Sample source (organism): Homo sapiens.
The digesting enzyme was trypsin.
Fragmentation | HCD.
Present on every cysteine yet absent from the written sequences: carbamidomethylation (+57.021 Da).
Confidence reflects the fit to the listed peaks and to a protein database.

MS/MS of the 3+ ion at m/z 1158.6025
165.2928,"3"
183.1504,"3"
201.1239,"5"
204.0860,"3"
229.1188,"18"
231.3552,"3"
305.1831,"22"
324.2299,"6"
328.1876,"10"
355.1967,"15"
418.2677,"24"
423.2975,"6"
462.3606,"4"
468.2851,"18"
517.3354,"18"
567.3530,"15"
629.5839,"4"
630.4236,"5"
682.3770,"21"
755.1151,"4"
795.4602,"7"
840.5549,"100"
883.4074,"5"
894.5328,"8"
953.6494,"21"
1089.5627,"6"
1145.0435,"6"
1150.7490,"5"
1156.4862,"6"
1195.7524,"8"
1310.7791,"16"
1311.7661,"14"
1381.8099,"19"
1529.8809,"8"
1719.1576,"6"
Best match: DLVPTGVLVTNGDYDQEQFADNQIPLLVIGTK isolated at M+1, probability 80% / DLVPTGVLVTN(deam)GDYDQEQFADNQIPLLVIGTK, probability 5%
Protein: Rab-like protein 3 (RABL3, Q5HYI8)
Protein's organism: Homo sapiens
What each peak is for the leading candidate:
201.1239: a2
229.1188: b2
305.1831: y3
324.2299: internal IPL
328.1876: b3
355.1967: internal VPTG
418.2677: y4
423.2975: internal PLLV
468.2851: internal PTGVL
517.3354: y5
567.3530: internal PTGVLV
630.4236: y6
682.3770: b7
795.4602: b8
840.5549: y8
894.5328: b9
953.6494: y9
1195.7524: y11
1310.7791: y12
1381.8099: y13